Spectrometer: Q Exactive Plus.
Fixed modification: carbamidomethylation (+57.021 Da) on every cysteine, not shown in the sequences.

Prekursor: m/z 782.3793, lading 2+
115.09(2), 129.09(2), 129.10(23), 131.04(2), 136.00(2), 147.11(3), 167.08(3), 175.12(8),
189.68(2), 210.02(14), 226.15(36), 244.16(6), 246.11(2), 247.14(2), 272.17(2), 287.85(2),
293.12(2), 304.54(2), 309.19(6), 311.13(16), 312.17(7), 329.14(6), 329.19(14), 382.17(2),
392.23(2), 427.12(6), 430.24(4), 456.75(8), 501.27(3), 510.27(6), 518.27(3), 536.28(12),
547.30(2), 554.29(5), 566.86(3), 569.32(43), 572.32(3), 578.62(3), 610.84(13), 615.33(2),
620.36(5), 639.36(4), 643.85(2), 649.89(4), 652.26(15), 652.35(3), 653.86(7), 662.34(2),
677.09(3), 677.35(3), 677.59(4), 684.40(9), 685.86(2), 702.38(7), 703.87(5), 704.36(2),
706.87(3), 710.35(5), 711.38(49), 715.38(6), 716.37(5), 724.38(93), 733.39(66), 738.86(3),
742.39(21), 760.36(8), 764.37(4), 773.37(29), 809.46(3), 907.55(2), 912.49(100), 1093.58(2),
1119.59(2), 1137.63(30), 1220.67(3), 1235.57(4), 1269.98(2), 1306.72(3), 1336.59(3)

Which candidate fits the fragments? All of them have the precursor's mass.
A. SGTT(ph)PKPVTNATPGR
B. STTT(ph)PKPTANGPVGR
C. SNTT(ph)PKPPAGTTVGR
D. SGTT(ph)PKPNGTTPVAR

Candidate A.

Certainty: 0.99
Fragment annotation: 175.12: y1, 226.15: PK internal, 246.11: b3, 312.17: y3-NH3, 329.14: b4-H3PO4, 329.19: y3, 427.12: b4, 430.24: y4, 456.75: y9^2, 501.27: y5, 554.29: b6-H3PO4, 569.32: y11^2, 610.84: y12-H3PO4^2, 652.26: b6, 710.35: y13^2, 716.37: y7, 733.39: precursor-H3PO4^2, 738.86: y14^2, 773.37: precursor-H2O^2, 912.49: y9, 1137.63: y11, 1220.67: y12-H3PO4, 1235.57: b12